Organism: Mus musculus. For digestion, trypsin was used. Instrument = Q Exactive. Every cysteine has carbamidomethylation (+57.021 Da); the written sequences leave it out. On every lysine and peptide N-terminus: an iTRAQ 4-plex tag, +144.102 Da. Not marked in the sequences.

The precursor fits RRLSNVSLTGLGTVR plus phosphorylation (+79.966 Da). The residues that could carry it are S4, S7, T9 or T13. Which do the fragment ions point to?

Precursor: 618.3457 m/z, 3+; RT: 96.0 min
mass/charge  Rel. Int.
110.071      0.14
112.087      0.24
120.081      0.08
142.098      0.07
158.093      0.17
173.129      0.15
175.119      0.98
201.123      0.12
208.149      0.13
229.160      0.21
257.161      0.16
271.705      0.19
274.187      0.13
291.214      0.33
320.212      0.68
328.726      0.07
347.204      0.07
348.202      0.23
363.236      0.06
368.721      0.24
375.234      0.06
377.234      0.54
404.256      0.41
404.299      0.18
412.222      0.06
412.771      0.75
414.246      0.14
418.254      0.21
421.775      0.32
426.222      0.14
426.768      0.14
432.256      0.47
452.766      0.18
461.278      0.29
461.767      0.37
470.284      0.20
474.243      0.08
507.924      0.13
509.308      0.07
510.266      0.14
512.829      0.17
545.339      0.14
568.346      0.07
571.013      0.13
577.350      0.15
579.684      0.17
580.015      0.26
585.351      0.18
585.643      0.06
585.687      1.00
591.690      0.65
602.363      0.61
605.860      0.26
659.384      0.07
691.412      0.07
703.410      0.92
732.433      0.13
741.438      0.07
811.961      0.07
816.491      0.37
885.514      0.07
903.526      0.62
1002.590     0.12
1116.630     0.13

The assignment to S4 agrees with b5^2 at 426.222, y9 at 903.526 and y11 at 1116.630, while the assignment to S7 does not. When tested against y7 at 703.410, y8 at 816.491 and y9 at 903.526, the placement at S4 holds and the placement at T9 does not. The evidence from y6 at 602.363, y7 at 703.410 and y9 at 903.526 fits S4 and not T13. It is on S4, making the peptide RRLS[+79.9663]NVSLTGLGTVR.

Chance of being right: 0.99
Explained peaks: 175.12 y1, 274.19 y2, 375.23 y3, 432.26 y4, 545.34 y5, 602.36 y6, 703.41 y7, 816.49 y8, 903.53 y9, 1002.59 y10, 1116.63 y11, 229.16 b2^2, 426.22 b5^2, 158.09 y1-NH3, 257.16 y2-NH3, 414.25 y4-H2O, 885.51 y9-H2O, 320.21 b4-H3PO4^2, 377.23 b5-H3PO4^2, 426.77 b6-H3PO4^2, 470.28 b7-H3PO4^2, 510.27 b7-H2O^2, 577.35 b9-H3PO4^2, 605.86 b10-H3PO4^2, 741.44 b13-H3PO4^2, 585.69 prec-H3PO4^3, 173.13 internal SL-CO, 201.12 internal SL, 112.09 imm R-NH3